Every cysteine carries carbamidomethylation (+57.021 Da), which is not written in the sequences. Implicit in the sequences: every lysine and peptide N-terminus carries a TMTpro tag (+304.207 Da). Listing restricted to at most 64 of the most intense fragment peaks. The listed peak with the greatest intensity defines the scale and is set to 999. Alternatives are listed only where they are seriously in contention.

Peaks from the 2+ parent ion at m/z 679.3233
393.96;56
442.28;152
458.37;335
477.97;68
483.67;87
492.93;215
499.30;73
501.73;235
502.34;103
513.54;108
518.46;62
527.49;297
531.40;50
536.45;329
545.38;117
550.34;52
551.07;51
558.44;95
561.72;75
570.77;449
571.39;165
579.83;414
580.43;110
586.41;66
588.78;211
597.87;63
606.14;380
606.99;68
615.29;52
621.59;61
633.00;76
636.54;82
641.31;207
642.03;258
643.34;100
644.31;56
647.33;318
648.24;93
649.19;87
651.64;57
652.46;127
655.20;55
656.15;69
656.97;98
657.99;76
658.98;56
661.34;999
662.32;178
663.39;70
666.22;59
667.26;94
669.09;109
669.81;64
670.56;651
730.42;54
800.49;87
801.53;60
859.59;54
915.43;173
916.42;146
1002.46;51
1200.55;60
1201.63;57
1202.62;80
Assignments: y5 571.39 | b1 442.28 | b2 499.30 | b3 586.41 | b4 643.34 | b5 730.42 | b7 915.43 | b7^2 458.37 | b8 1002.46 | b8^2 501.73 | b9^2 545.38 | b10^2 588.78 | a3 558.44 | a4 615.29 | prec-H2O^2 670.56 | b4+i 644.31
Match: HGSGSGQSSSY
Match confidence: 99%
Runners-up: none
Modified residues: only the fixed ones; Elemental formula: C49[13C]7H85N15[15N]2O22; Theoretical neutral mass: 1356.6231 Da; Precursor error: +6.6 ppm; Intensity explained: 27%; Bond coverage: 10 of 10; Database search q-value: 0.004; Protein: Hornerin (HRNR, Q86YZ3); Taxon: Homo sapiens; Peptide ends: one end was not made by the enzyme

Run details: The sample analysed here came from Homo sapiens. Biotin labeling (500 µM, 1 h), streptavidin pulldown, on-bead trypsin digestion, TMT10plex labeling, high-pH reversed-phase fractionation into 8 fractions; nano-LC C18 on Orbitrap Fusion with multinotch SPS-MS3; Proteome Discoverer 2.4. Sample details: strain: HEK293A; material: cells; extract: streptavidin pulldown of biotinylated proteins; multiplexed conditions: Galphaq(Q209L)-TurboID, Galphaq(wild type)-TurboID, TurboID-CaaX control. Cleaved with trypsin. Setup: Orbitrap Fusion, CID. Low-resolution MS/MS; allow 0.5 m/z on fragment masses.